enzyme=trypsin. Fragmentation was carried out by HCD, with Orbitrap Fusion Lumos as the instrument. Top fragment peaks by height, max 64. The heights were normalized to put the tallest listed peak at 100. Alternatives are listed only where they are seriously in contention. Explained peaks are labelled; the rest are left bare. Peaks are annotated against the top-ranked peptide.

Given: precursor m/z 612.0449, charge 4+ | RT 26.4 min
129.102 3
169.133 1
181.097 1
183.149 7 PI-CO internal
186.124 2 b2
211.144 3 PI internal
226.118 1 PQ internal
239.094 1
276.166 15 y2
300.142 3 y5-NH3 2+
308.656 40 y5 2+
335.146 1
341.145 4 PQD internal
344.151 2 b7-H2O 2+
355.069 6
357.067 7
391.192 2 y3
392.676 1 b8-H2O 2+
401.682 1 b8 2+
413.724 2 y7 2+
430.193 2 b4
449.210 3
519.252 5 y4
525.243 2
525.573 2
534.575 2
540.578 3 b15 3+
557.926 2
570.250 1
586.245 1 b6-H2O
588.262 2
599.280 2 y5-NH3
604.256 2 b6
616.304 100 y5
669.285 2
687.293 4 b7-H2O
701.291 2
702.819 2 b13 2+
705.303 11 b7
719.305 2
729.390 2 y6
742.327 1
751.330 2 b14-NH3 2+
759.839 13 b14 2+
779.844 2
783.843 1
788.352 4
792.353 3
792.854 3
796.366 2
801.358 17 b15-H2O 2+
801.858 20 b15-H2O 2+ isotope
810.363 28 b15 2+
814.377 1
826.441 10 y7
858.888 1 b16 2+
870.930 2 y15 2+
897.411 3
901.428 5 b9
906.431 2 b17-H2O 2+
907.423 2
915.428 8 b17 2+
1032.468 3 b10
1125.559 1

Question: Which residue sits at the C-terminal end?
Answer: R, arginine.

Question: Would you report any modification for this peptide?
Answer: No, there is none to report.

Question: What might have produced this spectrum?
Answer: GKEDSSTPVMKDENTPIPQDTR - 0.99

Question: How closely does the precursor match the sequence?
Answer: The calculated value is m/z 612.0445, and the resulting error is +0.6 ppm.

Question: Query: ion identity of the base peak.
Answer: m/z 616.304 = y5; the last 5 residues (PQDTR), charge 1+.

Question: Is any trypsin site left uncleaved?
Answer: 2 missed, following K2 and K11.

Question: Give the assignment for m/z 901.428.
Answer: Ion: b9. m/z: 901.428. Corresponds to the first 9 residues (GKEDSSTPV), charge 1+.